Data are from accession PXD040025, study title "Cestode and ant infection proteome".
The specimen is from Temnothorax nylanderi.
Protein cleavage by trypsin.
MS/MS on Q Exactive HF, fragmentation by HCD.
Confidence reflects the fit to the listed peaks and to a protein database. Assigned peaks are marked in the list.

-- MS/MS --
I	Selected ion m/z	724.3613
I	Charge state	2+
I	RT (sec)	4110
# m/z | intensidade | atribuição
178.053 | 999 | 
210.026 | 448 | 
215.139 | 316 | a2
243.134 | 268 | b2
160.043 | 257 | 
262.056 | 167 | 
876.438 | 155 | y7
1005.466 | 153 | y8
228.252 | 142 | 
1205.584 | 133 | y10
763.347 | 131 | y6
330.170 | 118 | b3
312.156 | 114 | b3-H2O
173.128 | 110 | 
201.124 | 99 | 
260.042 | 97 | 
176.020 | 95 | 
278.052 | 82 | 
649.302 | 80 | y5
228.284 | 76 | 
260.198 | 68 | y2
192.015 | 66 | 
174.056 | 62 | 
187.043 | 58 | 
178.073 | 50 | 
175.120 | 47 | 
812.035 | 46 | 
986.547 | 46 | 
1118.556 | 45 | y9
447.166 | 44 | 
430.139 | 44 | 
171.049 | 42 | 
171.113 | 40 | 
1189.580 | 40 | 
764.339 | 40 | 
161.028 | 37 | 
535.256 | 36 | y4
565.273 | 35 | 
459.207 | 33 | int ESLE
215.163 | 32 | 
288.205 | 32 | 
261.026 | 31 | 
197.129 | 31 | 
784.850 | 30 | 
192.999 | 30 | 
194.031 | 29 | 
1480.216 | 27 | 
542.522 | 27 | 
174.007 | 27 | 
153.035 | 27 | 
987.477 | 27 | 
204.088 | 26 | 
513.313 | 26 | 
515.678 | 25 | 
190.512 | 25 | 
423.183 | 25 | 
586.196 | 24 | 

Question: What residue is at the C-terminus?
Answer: Lysine [K].

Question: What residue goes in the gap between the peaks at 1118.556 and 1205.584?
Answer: They sit 87.028 apart, and that matches serine (S) (residue mass 87.032).

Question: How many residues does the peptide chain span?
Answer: The peptide is 12 residues long.

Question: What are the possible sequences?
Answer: LESLELNNC[+57.0215]DLK
Confidence: firm
Competing matches: none